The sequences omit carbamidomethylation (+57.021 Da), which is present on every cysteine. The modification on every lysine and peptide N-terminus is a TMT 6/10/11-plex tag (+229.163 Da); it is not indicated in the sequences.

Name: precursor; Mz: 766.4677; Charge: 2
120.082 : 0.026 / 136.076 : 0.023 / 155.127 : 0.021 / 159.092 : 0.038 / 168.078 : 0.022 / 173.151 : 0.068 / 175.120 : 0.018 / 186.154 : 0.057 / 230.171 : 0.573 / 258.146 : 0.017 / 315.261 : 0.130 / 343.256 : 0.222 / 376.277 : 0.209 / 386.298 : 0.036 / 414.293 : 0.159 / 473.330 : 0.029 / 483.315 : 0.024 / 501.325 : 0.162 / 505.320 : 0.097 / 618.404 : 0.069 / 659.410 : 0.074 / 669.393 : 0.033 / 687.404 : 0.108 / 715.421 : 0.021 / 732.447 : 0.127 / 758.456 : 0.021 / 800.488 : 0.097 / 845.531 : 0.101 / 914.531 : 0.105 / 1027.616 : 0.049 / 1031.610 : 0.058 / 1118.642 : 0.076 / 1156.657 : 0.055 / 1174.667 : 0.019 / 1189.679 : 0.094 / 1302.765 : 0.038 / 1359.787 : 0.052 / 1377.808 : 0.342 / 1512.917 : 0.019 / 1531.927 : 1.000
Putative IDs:
* LASWLNLEK	0.99
Modified residues: only the fixed ones
Formula: C66[13C]8H120N14[15N]2O18
Error: +2.1 ppm
Intensity explained: 83%
Bonds covered: 8 of 8
From protein: 30S ribosomal protein S1 (rpsA, Q0KDH6)
Protein's organism: Cupriavidus necator
Precursor neutral mass: 1530.921 Da
Order not shown by the fragments: none
Identified fragments:
y1	376.277
y2	505.320
y3	618.404
y4	732.447
y5	845.531
y6	1031.610
y7	1118.642
y8	1189.679
b1	343.256
b2	414.293
b3	501.325
b4	687.404
b5	800.488
b6	914.531
b7	1027.616
b8	1156.657
y4-17	715.421
b3-18	483.315
b4-18	669.393
a1	315.261
a2	386.298
a3	473.330
a4	659.410
parent	1531.927
imm. W	159.092
tag ion	230.171

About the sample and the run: Taxonomy: Cupriavidus necator H16. Sample conditions: strain: H16; material: cells. Proteolysis: trypsin. Recorded on Q Exactive. Processing: isotope clusters collapsed and converted to charge 1; other peaks left as measured.